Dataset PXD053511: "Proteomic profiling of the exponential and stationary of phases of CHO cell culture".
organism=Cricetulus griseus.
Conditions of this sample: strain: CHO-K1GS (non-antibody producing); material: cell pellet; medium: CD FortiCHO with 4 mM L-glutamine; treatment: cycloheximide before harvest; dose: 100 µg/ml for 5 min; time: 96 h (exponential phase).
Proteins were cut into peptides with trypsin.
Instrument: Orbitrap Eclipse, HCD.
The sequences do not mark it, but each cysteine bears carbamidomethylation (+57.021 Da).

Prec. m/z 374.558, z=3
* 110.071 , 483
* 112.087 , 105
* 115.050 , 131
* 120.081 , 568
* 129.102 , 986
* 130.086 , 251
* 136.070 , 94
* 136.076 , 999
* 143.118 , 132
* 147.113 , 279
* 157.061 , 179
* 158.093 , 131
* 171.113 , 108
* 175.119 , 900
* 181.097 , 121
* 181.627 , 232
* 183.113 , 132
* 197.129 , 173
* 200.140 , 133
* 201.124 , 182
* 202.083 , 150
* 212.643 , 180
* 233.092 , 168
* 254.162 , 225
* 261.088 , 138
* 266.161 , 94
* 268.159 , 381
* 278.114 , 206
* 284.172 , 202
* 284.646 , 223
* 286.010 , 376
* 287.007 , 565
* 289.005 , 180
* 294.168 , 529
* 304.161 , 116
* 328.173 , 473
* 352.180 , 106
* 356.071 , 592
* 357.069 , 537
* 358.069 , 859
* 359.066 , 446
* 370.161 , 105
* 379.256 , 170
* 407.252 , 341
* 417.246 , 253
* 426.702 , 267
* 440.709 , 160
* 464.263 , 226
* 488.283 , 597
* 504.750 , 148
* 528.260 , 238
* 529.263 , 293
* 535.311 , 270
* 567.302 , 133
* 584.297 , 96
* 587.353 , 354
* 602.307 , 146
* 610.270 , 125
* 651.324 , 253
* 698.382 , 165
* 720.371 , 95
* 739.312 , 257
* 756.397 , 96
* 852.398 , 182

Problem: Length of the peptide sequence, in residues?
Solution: It has 9 residues.

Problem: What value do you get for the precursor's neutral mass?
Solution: It is 1120.652 Da, since (m/z − 1.00728) × 3 gives that value.

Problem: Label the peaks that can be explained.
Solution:
175.119  y1+ +R
304.161  y2+ +E
417.246  y3+ +L
488.283  y4+ +A
587.353  y5+ +V
294.168  b2+ +RH
407.252  b3+ +I
535.311  b4+ +Q
268.159  b4++
158.093  y1-NH3+
698.382  y6-NH3+
379.256  a3+
110.071  immonium H
112.087  immonium R-NH3

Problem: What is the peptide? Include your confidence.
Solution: RHIQVALER (confidence 99%)

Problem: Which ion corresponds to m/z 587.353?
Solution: At m/z 587.353 the ion is y5+, which denotes the last 5 residues (VALER), charge 1+.